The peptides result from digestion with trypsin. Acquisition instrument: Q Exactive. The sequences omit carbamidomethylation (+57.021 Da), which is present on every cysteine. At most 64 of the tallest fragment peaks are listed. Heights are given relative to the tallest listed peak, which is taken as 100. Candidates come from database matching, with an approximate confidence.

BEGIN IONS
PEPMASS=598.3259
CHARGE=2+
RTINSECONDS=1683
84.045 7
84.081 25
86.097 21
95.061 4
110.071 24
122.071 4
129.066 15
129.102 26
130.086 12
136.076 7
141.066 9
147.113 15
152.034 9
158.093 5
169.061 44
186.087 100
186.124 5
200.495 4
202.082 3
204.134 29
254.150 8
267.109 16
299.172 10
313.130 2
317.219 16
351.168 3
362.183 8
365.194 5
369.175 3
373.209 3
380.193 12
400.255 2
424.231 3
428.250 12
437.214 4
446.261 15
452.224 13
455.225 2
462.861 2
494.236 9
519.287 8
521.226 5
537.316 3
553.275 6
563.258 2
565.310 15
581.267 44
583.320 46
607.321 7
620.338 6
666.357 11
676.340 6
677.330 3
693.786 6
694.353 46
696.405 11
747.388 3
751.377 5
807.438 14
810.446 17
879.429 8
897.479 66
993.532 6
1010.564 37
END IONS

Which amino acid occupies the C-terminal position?
It is lysine (K).

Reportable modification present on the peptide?
No reportable modification.

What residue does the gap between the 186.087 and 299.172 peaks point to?
A residue mass of 113.084, that of leucine or isoleucine (L/I), matches the observed gap of 113.085.

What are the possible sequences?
{"GQLSNIHEIGK": "secure, 99%"}

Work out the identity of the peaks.
imm(E-H2O) 84.045 | imm(K-NH3) 84.081 | imm(L/I) 86.097 | imm(H) 110.071 | y1-H2O 129.102 | y1-NH3 130.086 | y1 147.113 | a2 158.093 | b2-NH3 169.061 | b2 186.087 | y2-H2O 186.124 | internal SN 202.082 | y2 204.134 | internal HE 267.109 | b3 299.172 | y3 317.219 | internal IHE-H2O 362.183 | internal NIH 365.194 | b4-NH3 369.175 | internal IHE 380.193 | y4-H2O 428.250 | internal HEIG 437.214 | y4 446.261 | internal SNIH 452.224 | internal NIHE 494.236 | y5-H2O 565.310 | y5 583.320 | y6 696.405 | y7 810.446 | b8 879.429 | y8 897.479 | y9-NH3 993.532 | y9 1010.564

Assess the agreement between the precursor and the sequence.
Using the theoretical m/z of 598.3251, one obtains an error of +1.3 ppm.

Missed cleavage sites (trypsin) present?
No site was missed.

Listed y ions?
y1, y2, y3, y4, y5, y6, y7, y8 and y9.

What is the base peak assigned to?
Ion: b2. m/z: 186.087. Corresponds to the first 2 residues (GQ), charge 1+.